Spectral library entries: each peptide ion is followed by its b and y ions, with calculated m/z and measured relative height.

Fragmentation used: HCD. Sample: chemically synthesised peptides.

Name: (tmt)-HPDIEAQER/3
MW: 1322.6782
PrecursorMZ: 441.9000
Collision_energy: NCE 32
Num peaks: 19
175.1190 15 y1
184.1182 6 b1^2+
232.6446 2 b2^2+
290.1581 100 b3^2+
304.1616 6 y2
346.7001 7 b4^2+
367.2291 84 b1
411.2214 7 b5^2+
432.2201 12 y3
446.7399 2 b6^2+
479.2354 7 y8^2+
503.2572 49 y4
579.3088 36 b3
632.2998 50 y5
692.3929 4 b4
745.3839 27 y6
821.4355 2 b5
860.4108 19 y7
957.4636 2 y8

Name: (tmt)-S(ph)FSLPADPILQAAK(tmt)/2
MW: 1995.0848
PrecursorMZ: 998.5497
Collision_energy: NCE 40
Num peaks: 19
376.2757 91 y1
397.1686 35 b1
447.3128 67 y2
485.3184 2 y7^2+
518.3500 74 y3
544.2370 3 b2
626.8768 2 y10^2+
631.2690 7 b3
744.3531 10 b4
759.4926 44 y5
872.5767 5 y6
912.4429 4 b6
969.6295 100 y7
1027.4698 13 b7
1084.6564 9 y8
1155.6935 4 y9
1252.7462 35 y10
1365.8303 3 y11
1452.8623 2 y12

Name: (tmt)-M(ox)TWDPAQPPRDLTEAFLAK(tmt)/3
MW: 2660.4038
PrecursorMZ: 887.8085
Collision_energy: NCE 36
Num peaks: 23
376.2757 13 y1
377.2056 3 b1
447.3128 9 y2
478.2533 2 b2
560.3969 5 y3
707.4653 3 y4
778.5024 5 y5
779.3596 14 b4
793.9588 11 y12^2+
857.9881 1 y13^2+
907.5450 2 y6
942.0330 100 y15^2+
947.4494 2 b6
999.5465 3 y16^2+
1008.5927 3 y7
1051.5144 1 b16^2+
1075.5081 3 b7
1092.5862 9 y17^2+
1108.0564 1 b17^2+
1121.6768 4 y8
1143.1100 5 y18^2+
1236.7037 2 y9
1586.9104 1 y12

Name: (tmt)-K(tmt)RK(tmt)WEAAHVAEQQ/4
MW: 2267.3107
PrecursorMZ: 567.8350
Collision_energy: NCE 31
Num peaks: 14
147.0764 31 y1
275.1350 4 y2
472.6412 2 b5^3+
519.9993 5 b7^3+
561.3039 6 y12^3+
565.6855 100 b8^3+
598.7084 49 b9^3+
622.3874 60 b10^3+
665.4016 87 b11^3+
708.0878 43 b12^3+
779.4952 3 b7^2+
848.0247 9 b8^2+
897.5589 2 b9^2+
997.5988 2 b11^2+

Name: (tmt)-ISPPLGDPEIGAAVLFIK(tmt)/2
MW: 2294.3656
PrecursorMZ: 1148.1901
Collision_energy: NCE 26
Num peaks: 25
343.2543 23 b1
376.2757 21 y1
430.2863 39 b2
489.3598 10 y2
527.3391 2 b3
636.4282 12 y3
737.4759 8 b5
749.5123 9 y4
794.4974 5 b6
848.5807 3 y5
885.0242 2 y15^2+
909.5243 100 b7
919.6178 4 y6
933.5505 66 y16^2+
977.0665 19 y17^2+
990.6549 2 y7
1047.6764 8 y8
1135.6196 3 b9
1160.7605 4 y9
1248.7037 5 b10
1386.8558 50 y11
1546.8678 2 b14
1558.9042 3 y13
1659.9519 2 b15
1866.0938 3 y16